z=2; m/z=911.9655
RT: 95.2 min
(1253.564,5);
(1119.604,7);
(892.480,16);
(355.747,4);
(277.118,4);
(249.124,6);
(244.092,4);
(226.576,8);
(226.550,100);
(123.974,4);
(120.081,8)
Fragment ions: 892.480 -> y8, 120.081 -> F immonium, 1119.604 -> y10, 249.124 -> a2, 277.118 -> b2
Best match: EFADQLNIPFLETSAK (60%); else something else (40%)

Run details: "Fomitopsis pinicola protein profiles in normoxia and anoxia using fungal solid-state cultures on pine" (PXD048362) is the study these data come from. Taxon: Fomitopsis pinicola. The protease used was trypsin. Instrument: Orbitrap Exploris 480.